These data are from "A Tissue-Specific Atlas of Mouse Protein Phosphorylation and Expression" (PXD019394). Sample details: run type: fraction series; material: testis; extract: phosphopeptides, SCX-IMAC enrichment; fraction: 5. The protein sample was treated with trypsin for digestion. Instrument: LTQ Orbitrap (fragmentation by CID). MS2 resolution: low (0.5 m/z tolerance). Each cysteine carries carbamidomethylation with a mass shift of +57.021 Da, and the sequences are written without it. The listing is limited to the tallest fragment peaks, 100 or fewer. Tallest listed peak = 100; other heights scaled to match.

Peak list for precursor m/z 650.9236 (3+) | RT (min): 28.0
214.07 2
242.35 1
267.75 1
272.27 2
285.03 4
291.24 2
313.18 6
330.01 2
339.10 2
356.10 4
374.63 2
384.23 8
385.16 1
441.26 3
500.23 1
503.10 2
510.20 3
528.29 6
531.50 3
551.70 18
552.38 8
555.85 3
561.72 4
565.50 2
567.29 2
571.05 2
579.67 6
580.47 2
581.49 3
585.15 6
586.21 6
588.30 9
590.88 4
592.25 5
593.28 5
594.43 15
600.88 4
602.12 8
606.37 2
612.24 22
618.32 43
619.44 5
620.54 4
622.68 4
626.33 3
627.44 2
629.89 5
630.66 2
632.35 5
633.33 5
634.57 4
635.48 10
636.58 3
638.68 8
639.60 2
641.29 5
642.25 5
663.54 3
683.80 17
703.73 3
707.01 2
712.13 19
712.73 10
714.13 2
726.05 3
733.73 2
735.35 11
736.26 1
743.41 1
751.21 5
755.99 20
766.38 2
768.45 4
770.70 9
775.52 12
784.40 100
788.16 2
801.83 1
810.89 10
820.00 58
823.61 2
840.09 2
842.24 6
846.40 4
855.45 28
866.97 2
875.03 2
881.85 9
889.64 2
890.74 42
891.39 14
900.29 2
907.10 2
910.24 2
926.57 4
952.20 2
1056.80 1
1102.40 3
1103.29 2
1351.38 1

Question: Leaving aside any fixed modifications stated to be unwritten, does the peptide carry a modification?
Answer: Yes, phosphorylation on S10 and phosphorylation on S14.

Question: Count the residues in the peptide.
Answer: A total of 19 residues.

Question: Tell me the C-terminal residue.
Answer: Arginine, R.

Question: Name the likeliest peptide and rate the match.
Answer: VAAAAGSGPS[Phospho]PPCS[Phospho]PGHDR
Posterior probability: 99%

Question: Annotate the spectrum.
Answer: b4 = 313.18 | b5 = 384.23 | b5 isotope = 385.16 | b6 = 441.26 | b7 = 528.29 | y9^2+ = 551.70 | b8 = 585.15 | y17^3+ = 594.43 | b13^2+ = 602.12 | y18-H2O^3+ or y18-NH3^3+ = 612.24 | prec-H3PO4^3+ = 618.32 | y10^2+ = 635.48 | y11^2+ = 683.80 | y12^2+ = 712.13 | y14-H3PO4^2+ = 735.35 | y13^2+ = 755.99 | y15-H3PO4^2+ = 770.70 | y14-H2O^2+ = 775.52 | y14^2+ = 784.40 | y15-H2O^2+ = 810.89 | y15^2+ = 820.00 | b18-H3PO4^2+ = 840.09 | y16^2+ = 855.45 | y17-H2O^2+ = 881.85 | y17^2+ = 890.74 | y18^2+ = 926.57 | y9 = 1102.40 | y9 isotope = 1103.29

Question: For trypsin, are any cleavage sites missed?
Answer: There are none.